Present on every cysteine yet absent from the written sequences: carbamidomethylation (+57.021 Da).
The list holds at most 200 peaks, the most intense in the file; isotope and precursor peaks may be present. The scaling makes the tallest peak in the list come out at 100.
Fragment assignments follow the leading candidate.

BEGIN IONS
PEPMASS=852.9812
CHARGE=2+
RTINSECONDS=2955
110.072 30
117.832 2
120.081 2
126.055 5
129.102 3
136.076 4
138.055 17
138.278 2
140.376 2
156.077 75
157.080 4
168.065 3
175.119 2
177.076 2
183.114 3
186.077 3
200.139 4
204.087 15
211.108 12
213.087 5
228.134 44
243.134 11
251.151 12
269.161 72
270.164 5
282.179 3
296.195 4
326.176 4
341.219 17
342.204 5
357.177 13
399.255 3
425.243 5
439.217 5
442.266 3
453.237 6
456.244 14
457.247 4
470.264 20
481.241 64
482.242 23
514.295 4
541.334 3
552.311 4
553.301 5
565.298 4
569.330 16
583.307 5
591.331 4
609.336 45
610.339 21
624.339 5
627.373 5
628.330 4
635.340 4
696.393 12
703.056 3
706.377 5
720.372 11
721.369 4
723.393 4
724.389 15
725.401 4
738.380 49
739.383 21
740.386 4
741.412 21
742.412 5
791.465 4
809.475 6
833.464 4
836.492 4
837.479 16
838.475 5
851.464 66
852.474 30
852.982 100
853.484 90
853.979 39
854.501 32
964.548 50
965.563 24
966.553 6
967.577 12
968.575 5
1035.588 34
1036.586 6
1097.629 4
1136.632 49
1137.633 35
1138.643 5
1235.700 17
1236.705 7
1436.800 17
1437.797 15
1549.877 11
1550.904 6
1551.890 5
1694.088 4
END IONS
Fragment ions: 110.07 Imm-H, 156.08 y1+, 157.08 y1+ isotope, 200.14 a2+, 211.11 b2-NH3+, 213.09 int(PD), 228.13 b2+, 243.13 int(LE), 251.15 y2-H2O+, 269.16 y2+, 270.16 y2+ isotope, 341.22 b3+, 342.20 int(LEV), 357.18 int(NLE), 442.27 a4+, 453.24 b4-NH3+, 456.24 int(NLEV), 457.25 int(NLEV) isotope, 470.26 b4+, 481.24 y4+, 482.24 y4+ isotope, 541.33 a5+, 569.33 b5+, 591.33 y5-H2O+, 609.34 y5+, 610.34 y5+ isotope, 720.37 y6-H2O+, 721.37 y6-H2O+ isotope, 724.39 b7-NH3+, 738.38 y6+, 739.38 y6+ isotope, 740.39 y6+ 2nd isotope, 741.41 b7+, 742.41 b7+ isotope, 836.49 b8-H2O+, 837.48 b8-NH3+, 838.48 b8-NH3+ isotope, 852.98 precursor++, 853.48 precursor++ isotope, 853.98 precursor++ 2nd isotope, 964.55 y8+, 967.58 b9+, 968.58 b9+ isotope, 1035.59 y9+, 1036.59 y9+ isotope, 1136.63 y10+, 1137.63 y10+ isotope, 1138.64 y10+ 2nd isotope, 1235.70 y11+, 1236.71 y11+ isotope, 1436.80 b13+, 1437.80 b13+ isotope, 1549.88 b14+
ID: LNLEVTALIEKPDIH
Conf.: near certain
Alternatives: none in contention
PTMs: none
Error: +1.2 ppm
Stretches of unproven order: L1-N2, P12-D13

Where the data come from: The sample comes from Homo sapiens. Fragmentation = HCD.